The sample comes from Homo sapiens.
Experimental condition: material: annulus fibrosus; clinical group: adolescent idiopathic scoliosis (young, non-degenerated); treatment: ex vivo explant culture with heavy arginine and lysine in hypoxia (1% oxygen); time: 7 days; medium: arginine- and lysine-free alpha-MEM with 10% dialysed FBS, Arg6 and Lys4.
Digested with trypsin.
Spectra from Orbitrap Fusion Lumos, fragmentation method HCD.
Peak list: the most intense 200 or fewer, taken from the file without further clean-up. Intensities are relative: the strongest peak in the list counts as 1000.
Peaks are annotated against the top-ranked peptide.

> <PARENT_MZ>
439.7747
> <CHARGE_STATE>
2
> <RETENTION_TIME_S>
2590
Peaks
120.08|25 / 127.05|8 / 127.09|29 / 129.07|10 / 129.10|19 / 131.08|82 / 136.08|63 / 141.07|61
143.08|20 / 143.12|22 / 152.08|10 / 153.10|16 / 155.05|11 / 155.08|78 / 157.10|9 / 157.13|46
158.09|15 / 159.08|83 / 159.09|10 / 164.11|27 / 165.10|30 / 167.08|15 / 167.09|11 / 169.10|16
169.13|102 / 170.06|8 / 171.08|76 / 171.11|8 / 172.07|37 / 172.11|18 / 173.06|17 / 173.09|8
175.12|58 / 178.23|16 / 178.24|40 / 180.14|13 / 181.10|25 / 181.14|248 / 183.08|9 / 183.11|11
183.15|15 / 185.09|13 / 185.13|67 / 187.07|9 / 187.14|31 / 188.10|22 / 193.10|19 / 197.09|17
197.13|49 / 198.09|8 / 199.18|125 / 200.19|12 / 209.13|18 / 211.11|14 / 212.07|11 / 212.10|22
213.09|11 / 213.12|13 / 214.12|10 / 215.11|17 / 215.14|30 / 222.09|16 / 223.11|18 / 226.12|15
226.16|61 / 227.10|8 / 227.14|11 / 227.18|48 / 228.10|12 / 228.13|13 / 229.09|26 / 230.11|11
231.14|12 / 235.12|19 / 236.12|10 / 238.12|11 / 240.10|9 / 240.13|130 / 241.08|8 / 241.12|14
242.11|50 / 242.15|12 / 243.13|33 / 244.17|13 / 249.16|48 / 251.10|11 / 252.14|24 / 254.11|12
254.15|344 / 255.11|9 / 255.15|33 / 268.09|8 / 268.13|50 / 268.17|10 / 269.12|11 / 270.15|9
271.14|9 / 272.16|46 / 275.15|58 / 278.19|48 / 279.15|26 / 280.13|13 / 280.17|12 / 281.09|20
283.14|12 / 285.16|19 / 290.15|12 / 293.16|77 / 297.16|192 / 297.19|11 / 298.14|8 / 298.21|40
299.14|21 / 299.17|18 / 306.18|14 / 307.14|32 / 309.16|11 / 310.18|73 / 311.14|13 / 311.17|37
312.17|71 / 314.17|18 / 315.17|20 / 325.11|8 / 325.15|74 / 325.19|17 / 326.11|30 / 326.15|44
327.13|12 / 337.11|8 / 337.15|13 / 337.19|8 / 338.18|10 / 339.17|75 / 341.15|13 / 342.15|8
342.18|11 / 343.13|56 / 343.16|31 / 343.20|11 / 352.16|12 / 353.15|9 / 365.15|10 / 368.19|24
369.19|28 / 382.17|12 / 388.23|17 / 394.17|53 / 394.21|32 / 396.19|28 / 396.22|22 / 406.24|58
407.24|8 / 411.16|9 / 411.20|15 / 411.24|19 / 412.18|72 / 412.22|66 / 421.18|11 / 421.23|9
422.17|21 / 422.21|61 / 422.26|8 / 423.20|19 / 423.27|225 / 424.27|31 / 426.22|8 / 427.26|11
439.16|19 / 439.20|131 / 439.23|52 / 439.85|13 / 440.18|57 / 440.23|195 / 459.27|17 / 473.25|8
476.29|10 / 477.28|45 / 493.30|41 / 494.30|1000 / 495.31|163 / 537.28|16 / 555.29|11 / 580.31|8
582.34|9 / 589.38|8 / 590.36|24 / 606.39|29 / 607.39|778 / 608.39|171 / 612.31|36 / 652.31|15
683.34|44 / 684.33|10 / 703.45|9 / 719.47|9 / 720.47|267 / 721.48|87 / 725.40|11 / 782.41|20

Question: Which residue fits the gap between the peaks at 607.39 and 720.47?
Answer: The step is 113.08; leucine or isoleucine (L/I) has residue mass 113.08 and matches it.

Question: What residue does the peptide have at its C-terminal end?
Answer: The residue is arginine (R).

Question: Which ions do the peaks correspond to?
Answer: 181.14 (y1+), 310.18 (y2+), 423.27 (y3+), 494.30 (y4+), 607.39 (y5+), 720.47 (y6+), 159.08 (b2+), 272.16 (b3+), 164.11 (y1-NH3+), 293.16 (y2-NH3+), 406.24 (y3-NH3+), 476.29 (y4-H2O+), 477.28 (y4-NH3+), 589.38 (y5-H2O+), 590.36 (y5-NH3+), 703.45 (y6-NH3+), 141.07 (b2-H2O+), 254.15 (b3-H2O+), 131.08 (a2+), 244.17 (a3+), 157.13 (internal LA-CO), 185.13 (internal LA), 187.14 (internal TL-CO), 197.13 (internal TL-H2O), 199.18 (internal LL-CO), 215.14 (internal TL), 227.18 (internal LL), 243.13 (internal LE), 298.21 (internal LLA), 314.17 (internal ALE), 427.26 (internal LALE), 200.19 (internal LL-CO 13C), 255.15 (b3-H2O+ 13C), 407.24 (y3-NH3+ 13C), 424.27 (y3+ 13C), 495.31 (y4+ 13C), 608.39 (y5+ 13C), 721.48 (y6+ 13C)

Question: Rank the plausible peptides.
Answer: GTLLALER[Label:13C(6)]
Probability: 0.99
Lower-ranked matches: none close